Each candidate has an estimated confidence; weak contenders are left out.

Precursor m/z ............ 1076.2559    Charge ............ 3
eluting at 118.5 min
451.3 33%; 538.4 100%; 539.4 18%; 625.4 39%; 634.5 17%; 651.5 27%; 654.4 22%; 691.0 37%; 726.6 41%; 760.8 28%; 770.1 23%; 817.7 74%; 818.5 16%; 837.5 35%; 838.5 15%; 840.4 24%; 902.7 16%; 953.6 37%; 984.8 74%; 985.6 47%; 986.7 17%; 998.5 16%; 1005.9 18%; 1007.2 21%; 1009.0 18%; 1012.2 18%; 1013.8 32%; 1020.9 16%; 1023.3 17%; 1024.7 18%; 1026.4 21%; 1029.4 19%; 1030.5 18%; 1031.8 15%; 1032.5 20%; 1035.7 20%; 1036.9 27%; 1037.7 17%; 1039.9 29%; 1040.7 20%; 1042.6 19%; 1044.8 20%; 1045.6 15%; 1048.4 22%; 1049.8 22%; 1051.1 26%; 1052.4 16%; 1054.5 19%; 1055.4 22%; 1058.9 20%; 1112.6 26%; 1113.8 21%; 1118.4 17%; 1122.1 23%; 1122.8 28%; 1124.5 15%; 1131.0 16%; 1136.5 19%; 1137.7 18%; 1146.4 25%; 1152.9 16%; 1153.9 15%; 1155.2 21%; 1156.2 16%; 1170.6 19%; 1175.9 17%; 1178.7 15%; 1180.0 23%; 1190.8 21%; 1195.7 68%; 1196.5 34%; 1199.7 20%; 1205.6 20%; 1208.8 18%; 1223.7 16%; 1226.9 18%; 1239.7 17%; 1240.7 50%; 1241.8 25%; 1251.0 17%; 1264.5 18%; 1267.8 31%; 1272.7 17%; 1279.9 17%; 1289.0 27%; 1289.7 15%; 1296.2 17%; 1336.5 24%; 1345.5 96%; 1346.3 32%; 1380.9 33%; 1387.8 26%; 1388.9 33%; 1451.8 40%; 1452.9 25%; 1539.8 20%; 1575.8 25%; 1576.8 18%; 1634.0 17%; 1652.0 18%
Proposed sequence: [TMTpro]-YSVWIGGSILASLSTFQQM[Oxidation]WISK[TMTpro]
Confidence: almost certain, 99%
PTMs: a TMTpro tag on the N-terminus, oxidation on M19 and a TMTpro tag on K23
Chemical formula: C138[13C]14H234N30[15N]4O40S
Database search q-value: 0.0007
Observed mass: 3225.746 Da
Residues the ladder does not order: Y1-V3, G6-I9, L10-A11, S14-T15
What each peak is: y1 (451.3); y2 (538.4); y3 (651.5); y4 (837.5); y6 (1112.6); y7 (1240.7); y8 (1387.8); y10 (1575.8); b3 (654.4); b4 (840.4); b5 (953.6); b9 (1267.8); b11 (1451.8); b11++ (726.6); b12++ (770.1); b13 (1652.0); b18++ (1122.1); b19++ (1195.7); b21++ (1345.5); b22++ (1388.9); b13-H2O (1634.0); b13-H2O++ (817.7); b20-H2O++ (1279.9); a9 (1239.7); y2 M+1 (539.4); y4 M+1 (838.5); y7 M+1 (1241.8); b11 M+1 (1452.9); y10 M+1 (1576.8)

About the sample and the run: Species: Homo sapiens. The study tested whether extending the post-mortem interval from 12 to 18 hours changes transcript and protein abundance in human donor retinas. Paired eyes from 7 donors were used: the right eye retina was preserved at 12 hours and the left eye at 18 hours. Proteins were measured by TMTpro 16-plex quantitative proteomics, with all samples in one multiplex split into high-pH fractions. Sample conditions: material: retina (macular punch inferior to fovea); mixed in multiplex: post-mortem interval 12 h and 18 h, 7 donors; fraction: high pH fraction 17% acetonitrile. Proteolysis was carried out with trypsin. The peptide ions were fragmented by CID; the mass spectrometer was Orbitrap Eclipse. Fragment masses are of low resolution, good to about 0.5 m/z.